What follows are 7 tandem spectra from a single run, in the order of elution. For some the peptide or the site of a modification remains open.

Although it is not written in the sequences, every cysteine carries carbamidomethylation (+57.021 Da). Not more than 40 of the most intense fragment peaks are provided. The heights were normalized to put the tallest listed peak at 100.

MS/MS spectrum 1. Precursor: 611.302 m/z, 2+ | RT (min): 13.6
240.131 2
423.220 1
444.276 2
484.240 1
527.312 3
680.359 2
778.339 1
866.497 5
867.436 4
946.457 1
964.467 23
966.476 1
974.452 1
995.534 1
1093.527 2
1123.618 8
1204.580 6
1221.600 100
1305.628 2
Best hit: KEPELT(ph)PVTK 0.98
Chemical formula: C51H89N12O20P
From protein: PH domain-containing protein (PDIGIT_LOCUS1095, A0A9W4U303)
Order not shown by the fragments: L5-T6, P7-V8, T9-K10
Peak annotations:
m/z 240.131: b2-H2O+
m/z 444.276: y4+
m/z 484.240: b4+
m/z 527.312: y5-H3PO4+
m/z 680.359: b6-H3PO4+
m/z 778.339: b6+
m/z 866.497: y8-H3PO4+
m/z 867.436: y7+
m/z 946.457: y8-H2O+
m/z 964.467: y8+
m/z 974.452: b8+
m/z 995.534: y9-H3PO4+
m/z 1093.527: y9+

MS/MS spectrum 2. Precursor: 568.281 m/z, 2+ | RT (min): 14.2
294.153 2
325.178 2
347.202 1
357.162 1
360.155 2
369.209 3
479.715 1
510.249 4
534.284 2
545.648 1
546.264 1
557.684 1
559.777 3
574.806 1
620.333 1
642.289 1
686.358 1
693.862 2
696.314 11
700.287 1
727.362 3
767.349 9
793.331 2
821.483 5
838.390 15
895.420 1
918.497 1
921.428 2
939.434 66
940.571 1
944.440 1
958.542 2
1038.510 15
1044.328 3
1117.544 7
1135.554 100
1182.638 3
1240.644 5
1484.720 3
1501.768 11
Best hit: PVTAAGETFDK 0.99
Chemical formula: C50H78N12O18
From protein: Phosphatidylinositol transfer protein SFH5 (PDIGIT_LOCUS13756, A0A9W4UQR0)
Order not shown by the fragments: G6-E7, F9-K11
Peak annotations:
m/z 369.209: b4+
m/z 510.249: y4+
m/z 559.777: precursor-NH3++
m/z 696.314: y6+
m/z 727.362: b8+
m/z 767.349: y7+
m/z 838.390: y8+
m/z 921.428: y9-H2O+
m/z 939.434: y9+
m/z 1038.510: y10+
m/z 1135.554: precursor+

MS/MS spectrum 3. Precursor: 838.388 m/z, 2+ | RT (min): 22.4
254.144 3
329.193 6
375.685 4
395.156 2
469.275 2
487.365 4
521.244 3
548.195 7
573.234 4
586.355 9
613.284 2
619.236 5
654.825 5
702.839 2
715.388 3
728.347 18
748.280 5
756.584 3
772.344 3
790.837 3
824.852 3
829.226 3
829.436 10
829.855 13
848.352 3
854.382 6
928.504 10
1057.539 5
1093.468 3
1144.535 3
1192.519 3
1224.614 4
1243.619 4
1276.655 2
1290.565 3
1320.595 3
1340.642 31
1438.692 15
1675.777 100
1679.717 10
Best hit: GYDPDAEVNEVTPAAK 0.99
Chemical formula: C72H110N18O28
From protein: Arf-GAP domain-containing protein (PDIGIT_LOCUS10279, A0A9W4UJL5)
Order not shown by the fragments: G1-Y2, V11-T12, P13-K16
Peak annotations:
m/z 469.275: y5-H2O+
m/z 548.195: b5+
m/z 586.355: y6+
m/z 619.236: b6+
m/z 715.388: y7+
m/z 728.347: y14++
m/z 748.280: b7+
m/z 829.436: y8+
m/z 928.504: y9+
m/z 1057.539: y10+
m/z 1243.619: y12+
m/z 1290.565: b12+
m/z 1340.642: y13+
m/z 1438.692: y14-NH3+
m/z 1675.777: precursor+

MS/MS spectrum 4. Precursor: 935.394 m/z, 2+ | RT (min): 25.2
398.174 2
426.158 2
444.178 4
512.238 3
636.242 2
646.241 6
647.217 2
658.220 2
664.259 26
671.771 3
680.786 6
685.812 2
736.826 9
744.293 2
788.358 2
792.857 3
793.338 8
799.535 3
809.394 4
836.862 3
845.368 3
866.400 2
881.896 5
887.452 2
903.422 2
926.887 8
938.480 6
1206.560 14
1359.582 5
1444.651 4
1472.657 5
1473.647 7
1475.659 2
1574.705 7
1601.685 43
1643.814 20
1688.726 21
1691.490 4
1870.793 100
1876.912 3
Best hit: ANEEGYPKDPEEIESY 0.80
Peak annotations:
m/z 426.158: b4-H2O+
m/z 444.178: b4+
m/z 646.241: b6-H2O+
m/z 664.259: b6+
m/z 671.771: b12-NH3++
m/z 736.826: b13++
m/z 744.293: b7-NH3+
m/z 926.887: precursor-NH3++
m/z 1206.560: y10+
m/z 1359.582: b12+
m/z 1472.657: b13+
m/z 1601.685: b14+
m/z 1688.726: b15+

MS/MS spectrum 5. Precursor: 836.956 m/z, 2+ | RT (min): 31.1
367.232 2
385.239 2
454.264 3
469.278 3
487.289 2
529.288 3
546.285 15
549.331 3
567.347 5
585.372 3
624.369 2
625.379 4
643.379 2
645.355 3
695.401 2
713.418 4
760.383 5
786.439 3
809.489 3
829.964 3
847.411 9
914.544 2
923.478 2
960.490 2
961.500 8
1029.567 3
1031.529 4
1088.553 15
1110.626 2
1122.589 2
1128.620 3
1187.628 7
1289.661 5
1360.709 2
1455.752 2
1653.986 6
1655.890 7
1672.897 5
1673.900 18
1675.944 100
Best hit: ISIATVGALSDVPSNTK 0.99
Chemical formula: C72H125N19O26
From protein: Uncharacterized protein (PDIGIT_LOCUS3147, A0A9W4XM44)
Order not shown by the fragments: I1-A4, P13-K17
Peak annotations:
m/z 367.232: b4-H2O+
m/z 385.239: b4+
m/z 546.285: y5+
m/z 567.347: b6-H2O+
m/z 624.369: b7-H2O+
m/z 645.355: y6+
m/z 695.401: b8-H2O+
m/z 713.418: b8+
m/z 760.383: y7+
m/z 847.411: y8+
m/z 960.490: y9+
m/z 1031.529: y10+
m/z 1088.553: y11+
m/z 1187.628: y12+
m/z 1455.752: y15-NH3+
m/z 1672.897: precursor+

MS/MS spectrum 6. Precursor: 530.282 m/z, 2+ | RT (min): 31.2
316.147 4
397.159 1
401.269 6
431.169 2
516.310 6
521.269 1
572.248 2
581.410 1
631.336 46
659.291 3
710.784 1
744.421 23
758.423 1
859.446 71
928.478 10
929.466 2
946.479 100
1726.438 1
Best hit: ISDIDDILR 0.99
Chemical formula: C45H78N12O17
From protein: Phosphatidate phosphatase APP1 catalytic domain-containing protein (PDIGIT_LOCUS8128, A0A9W4UHE5)
Order not shown by the fragments: I7-R9
Peak annotations:
m/z 316.147: b3+
m/z 516.310: y4+
m/z 631.336: y5+
m/z 659.291: b6+
m/z 744.421: y6+
m/z 859.446: y7+
m/z 946.479: y8+

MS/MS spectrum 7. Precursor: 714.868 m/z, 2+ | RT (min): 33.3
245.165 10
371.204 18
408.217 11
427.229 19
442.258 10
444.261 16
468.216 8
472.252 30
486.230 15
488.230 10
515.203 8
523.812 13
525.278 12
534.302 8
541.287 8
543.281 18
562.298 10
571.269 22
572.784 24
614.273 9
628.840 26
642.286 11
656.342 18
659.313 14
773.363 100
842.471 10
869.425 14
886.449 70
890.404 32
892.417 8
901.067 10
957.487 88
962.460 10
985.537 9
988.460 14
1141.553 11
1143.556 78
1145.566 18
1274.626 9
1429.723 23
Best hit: TAIWAIDVAEDPK 0.99
Chemical formula: C65H101N15O21
From protein: Methyltransferase domain-containing protein (PDIGIT_LOCUS4448, A0A9W4U9A0)
Order not shown by the fragments: T1-A2, D7-A9, E10-K13
Peak annotations:
m/z 371.204: int AIW
m/z 444.261: a4+
m/z 472.252: b4+
m/z 486.230: int WAID
m/z 488.230: y4+
m/z 525.278: b5-H2O+
m/z 543.281: b5+
m/z 628.840: y11++
m/z 773.363: y7+
m/z 869.425: y8-NH3+
m/z 886.449: y8+
m/z 957.487: y9+
m/z 1143.556: y10+

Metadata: Sample origin: Periconia digitata. Conditions of this sample: strain: Y3 (CNCM I-4278); material: mycelium. Digestion was done with trypsin. Data were collected on timsTOF Pro.